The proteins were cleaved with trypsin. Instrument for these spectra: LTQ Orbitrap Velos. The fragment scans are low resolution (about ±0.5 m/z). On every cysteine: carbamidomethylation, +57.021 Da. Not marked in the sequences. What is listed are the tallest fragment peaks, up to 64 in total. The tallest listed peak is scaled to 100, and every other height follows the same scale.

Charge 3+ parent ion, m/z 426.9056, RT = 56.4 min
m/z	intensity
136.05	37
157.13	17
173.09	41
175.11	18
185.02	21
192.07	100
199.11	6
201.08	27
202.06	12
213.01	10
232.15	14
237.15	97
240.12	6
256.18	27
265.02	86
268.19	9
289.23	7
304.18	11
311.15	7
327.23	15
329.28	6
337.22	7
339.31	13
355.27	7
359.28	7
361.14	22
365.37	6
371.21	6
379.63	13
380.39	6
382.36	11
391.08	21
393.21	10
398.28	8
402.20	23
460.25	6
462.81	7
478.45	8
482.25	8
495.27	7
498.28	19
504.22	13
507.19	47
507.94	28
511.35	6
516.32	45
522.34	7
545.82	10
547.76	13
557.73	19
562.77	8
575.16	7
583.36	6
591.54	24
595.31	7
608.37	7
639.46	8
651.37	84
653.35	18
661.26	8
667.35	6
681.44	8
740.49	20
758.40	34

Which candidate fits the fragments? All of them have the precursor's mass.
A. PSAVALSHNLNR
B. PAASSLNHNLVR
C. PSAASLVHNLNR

A, PSAVALSHNLNR. Matches (b and y ions) = 15 for A, 4 for B and 12 for C.

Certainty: very high, 99%
Peaks accounted for:
157.13 → a2 or y1-H2O
175.11 → y1
185.02 → b2
256.18 → b3
289.23 → y2
327.23 → a4 or y5 2+
337.22 → b4-H2O
355.27 → b4
382.36 → b8 2+
398.28 → a5
402.20 → y3
462.81 → y8 2+
498.28 → y4-H2O
516.32 → y4
547.76 → y10 2+
591.54 → y11 2+
608.37 → b7-H2O
653.35 → y5
740.49 → y6